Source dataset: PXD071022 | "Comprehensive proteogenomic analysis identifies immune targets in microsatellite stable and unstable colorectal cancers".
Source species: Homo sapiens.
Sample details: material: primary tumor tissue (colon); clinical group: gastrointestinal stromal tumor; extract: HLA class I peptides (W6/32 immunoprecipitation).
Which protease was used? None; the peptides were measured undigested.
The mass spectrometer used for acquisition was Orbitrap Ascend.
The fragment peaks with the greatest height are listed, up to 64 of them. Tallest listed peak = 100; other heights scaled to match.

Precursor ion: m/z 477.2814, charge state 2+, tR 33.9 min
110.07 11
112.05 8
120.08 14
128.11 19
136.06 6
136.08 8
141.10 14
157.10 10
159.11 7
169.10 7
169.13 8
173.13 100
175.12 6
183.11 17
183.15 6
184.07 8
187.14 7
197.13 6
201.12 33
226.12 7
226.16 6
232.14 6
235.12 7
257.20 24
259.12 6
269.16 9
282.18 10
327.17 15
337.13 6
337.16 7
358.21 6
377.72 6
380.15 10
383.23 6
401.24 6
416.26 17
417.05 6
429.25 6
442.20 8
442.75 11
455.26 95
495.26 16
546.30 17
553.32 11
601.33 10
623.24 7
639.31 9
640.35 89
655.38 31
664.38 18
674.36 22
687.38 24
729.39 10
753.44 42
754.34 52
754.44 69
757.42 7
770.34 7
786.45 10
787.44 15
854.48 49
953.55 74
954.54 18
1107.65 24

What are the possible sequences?
1. VTISHAIGR (0.99)

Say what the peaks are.
  175.12 y1
  232.14 y2
  416.26 y4
  553.32 y5
  640.35 y6
  753.44 y7
  854.48 y8
  201.12 b2
  401.24 b4
  183.11 b2-H2O
  383.23 b4-H2O
  173.13 a2
  953.55 prec
  110.07 imm. H

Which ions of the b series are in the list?
b2 and b4.

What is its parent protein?
RNA pseudouridylate synthase domain-containing protein 1 (RPUSD1, Q9UJJ7), residues 112 to 120.